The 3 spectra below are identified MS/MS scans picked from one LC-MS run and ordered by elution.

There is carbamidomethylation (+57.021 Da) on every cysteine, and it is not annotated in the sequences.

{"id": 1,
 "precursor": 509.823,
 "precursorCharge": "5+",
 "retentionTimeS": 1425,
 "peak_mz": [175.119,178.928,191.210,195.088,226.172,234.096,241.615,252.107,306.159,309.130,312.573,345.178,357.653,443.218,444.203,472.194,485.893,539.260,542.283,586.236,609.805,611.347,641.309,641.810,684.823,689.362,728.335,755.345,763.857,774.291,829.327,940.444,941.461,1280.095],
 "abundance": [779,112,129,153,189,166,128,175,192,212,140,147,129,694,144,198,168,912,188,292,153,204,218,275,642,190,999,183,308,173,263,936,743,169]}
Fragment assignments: [(175.119, "y1 +R"), (306.159, "y2 +M"), (443.218, "y3 +H"), (542.283, "y4 +V"), (689.362, "y5 +F"), (345.178, "y5++"), (940.444, "y8 +GGH"), (539.260, "y9++ +H"), (641.309, "y11++ +GF"), (684.823, "y12++ +S"), (728.335, "y13++ +S"), (485.893, "y13+++"), (763.857, "y14++ +A"), (755.345, "y14-NH3++"), (195.088, "int GH"), (252.107, "int GGH"), (309.130, "int GGHG"), (641.810, "y11++ isotope")]
Proposed sequence: (+43.01)-M(+15.99)GGHGYGGAGDASSGFHGGHFVHMR 90%
Monoisotopic mass: 2544.0560 Da; Residues whose order the peaks leave open: M1-D11, G15-F16, G18-H20

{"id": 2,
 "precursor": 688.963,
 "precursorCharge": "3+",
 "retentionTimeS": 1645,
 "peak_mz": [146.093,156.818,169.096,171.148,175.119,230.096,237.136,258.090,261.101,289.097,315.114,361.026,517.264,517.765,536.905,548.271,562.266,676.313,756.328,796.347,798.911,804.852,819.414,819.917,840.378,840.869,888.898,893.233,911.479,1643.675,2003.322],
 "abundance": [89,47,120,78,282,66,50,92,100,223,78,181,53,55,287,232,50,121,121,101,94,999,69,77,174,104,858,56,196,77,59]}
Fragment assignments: [(175.119, "y1 +R"), (548.271, "y4 +CGR"), (517.264, "y9++"), (676.313, "y12++ +SCA"), (756.328, "y13++ +C"), (804.852, "y14++ +P"), (840.378, "y15++ +A"), (888.898, "y16++ +P"), (289.097, "b3 +AGC"), (796.347, "y14-NH3++"), (261.101, "a3"), (169.096, "int PA"), (230.096, "int CP-CO"), (258.090, "int CP"), (315.114, "int GCP"), (517.765, "y9++ isotope")]
Proposed sequence: AGCPAPCSCAGTLVDCGRR 90%
Monoisotopic mass: 2063.8758 Da; Residues whose order the peaks leave open: A1-C3, S8-A10, G11-D15, C16-R18

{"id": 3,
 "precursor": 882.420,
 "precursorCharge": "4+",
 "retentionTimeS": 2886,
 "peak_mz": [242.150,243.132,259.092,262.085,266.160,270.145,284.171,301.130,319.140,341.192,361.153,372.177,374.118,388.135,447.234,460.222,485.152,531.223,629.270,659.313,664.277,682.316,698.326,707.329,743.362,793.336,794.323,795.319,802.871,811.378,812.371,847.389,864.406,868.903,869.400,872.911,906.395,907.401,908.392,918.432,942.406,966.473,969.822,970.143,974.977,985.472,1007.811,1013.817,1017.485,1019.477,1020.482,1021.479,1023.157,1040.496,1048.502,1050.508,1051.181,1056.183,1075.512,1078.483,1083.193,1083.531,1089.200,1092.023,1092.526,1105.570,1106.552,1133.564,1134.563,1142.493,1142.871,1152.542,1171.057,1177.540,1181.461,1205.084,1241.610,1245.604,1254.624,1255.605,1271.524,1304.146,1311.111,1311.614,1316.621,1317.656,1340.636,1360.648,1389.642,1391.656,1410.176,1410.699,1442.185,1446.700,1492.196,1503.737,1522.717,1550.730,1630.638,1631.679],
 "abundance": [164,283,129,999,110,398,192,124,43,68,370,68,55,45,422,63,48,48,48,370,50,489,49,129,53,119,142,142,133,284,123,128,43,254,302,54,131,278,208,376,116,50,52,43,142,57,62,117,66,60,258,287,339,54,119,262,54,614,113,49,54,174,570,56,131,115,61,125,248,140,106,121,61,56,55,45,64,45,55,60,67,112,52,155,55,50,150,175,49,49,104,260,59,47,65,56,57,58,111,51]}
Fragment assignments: [(284.171, "y2 +HK"), (447.234, "y3 +Y"), (659.313, "y5 +PD"), (811.378, "y13++"), (868.903, "y14++ +D"), (918.432, "y15++ +V"), (974.977, "y16++ +I"), (1048.502, "y17++ +F"), (1092.023, "y18++ +S"), (1171.057, "y20++ +GT"), (1340.636, "y23++ +PLE"), (969.822, "y25+++ +AR"), (1023.157, "y26+++ +C"), (1056.183, "y27+++ +V"), (1089.200, "y28+++ +V"), (262.085, "b2 +TC"), (361.153, "b3 +V"), (460.222, "b4 +V"), (847.389, "b7 +CAR"), (1017.485, "b18++"), (266.160, "y2-H2O"), (802.871, "y13-NH3++"), (1410.176, "y24-NH3++"), (1040.496, "b9-NH3"), (707.329, "b13-H2O++"), (243.132, "int LE"), (301.130, "int YH"), (869.400, "y14++ isotope"), (1092.526, "y18++ isotope")]
Proposed sequence: TCVVCARPLEGTSFIVDQANRPHCVPDYHK 99%
Monoisotopic mass: 3525.6704 Da; Residues whose order the peaks leave open: T1-C2, A6-R7, P8-E10, G11-T12, A19-V25, P26-D27, H29-K30

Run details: Species of origin: Homo sapiens. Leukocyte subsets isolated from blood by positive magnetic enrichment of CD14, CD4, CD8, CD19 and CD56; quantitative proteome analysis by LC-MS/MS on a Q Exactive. Recorded for this sample: clinical group: rheumatoid arthritis; material: CD19+ B cells; treatment: tocilizumab; time: 4 months; method: LC-MS/MS Q Exactive. Method used for fragmentation: HCD.